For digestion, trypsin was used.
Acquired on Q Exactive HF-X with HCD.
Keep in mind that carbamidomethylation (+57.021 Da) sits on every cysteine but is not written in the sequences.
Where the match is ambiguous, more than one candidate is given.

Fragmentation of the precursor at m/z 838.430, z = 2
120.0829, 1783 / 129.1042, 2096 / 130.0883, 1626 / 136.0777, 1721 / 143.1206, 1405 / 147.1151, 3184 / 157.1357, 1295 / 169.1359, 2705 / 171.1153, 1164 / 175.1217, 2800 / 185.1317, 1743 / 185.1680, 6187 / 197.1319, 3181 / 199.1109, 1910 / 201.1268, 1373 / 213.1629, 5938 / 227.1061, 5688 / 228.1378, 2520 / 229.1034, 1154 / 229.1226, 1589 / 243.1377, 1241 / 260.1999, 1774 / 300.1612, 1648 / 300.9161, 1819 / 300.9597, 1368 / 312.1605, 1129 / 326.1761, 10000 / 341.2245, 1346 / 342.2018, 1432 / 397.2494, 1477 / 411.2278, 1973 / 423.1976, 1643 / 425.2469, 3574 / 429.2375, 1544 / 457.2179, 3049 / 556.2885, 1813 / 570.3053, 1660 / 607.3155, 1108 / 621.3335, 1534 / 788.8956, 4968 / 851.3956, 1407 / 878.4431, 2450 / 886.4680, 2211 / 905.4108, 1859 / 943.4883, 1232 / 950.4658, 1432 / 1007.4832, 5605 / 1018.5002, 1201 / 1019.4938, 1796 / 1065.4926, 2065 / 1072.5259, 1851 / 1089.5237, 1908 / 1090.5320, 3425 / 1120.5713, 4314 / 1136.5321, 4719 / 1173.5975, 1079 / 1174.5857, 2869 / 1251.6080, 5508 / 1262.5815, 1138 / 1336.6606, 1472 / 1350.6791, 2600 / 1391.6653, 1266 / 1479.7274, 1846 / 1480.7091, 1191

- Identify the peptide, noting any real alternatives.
  VPEVMIEQETEMLK
Confidence: near certain

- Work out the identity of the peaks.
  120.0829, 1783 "?" / 129.1042, 2096 "y_1-H2O" / 130.0883, 1626 "y_1-NH3" / 136.0777, 1721 "?" / 143.1206, 1405 "?" / 147.1151, 3184 "y_1" / 157.1357, 1295 "?" / 169.1359, 2705 "a_2" / 171.1153, 1164 "?" / 175.1217, 2800 "?" / 185.1317, 1743 "?" / 185.1680, 6187 "?" / 197.1319, 3181 "b_2" / 199.1109, 1910 "?" / 201.1268, 1373 "?" / 213.1629, 5938 "?" / 227.1061, 5688 "?" / 228.1378, 2520 "?" / 229.1034, 1154 "?" / 229.1226, 1589 "?" / 243.1377, 1241 "?" / 260.1999, 1774 "y_2" / 300.1612, 1648 "?" / 300.9161, 1819 "?" / 300.9597, 1368 "?" / 312.1605, 1129 "?" / 326.1761, 10000 "b_3" / 341.2245, 1346 "?" / 342.2018, 1432 "?" / 397.2494, 1477 "a_4" / 411.2278, 1973 "?" / 423.1976, 1643 "?" / 425.2469, 3574 "b_4" / 429.2375, 1544 "?" / 457.2179, 3049 "internal PEVM" / 556.2885, 1813 "b_5" / 570.3053, 1660 "internal PEVMI" / 607.3155, 1108 "?" / 621.3335, 1534 "y_5" / 788.8956, 4968 "y_13²⁺" / 851.3956, 1407 "?" / 878.4431, 2450 "y_7" / 886.4680, 2211 "?" / 905.4108, 1859 "?" / 943.4883, 1232 "?" / 950.4658, 1432 "?" / 1007.4832, 5605 "y_8" / 1018.5002, 1201 "?" / 1019.4938, 1796 "?" / 1065.4926, 2065 "?" / 1072.5259, 1851 "?" / 1089.5237, 1908 "?" / 1090.5320, 3425 "?" / 1120.5713, 4314 "y_9" / 1136.5321, 4719 "?" / 1173.5975, 1079 "?" / 1174.5857, 2869 "?" / 1251.6080, 5508 "y_10" / 1262.5815, 1138 "?" / 1336.6606, 1472 "?" / 1350.6791, 2600 "y_11" / 1391.6653, 1266 "?" / 1479.7274, 1846 "y_12" / 1480.7091, 1191 "?"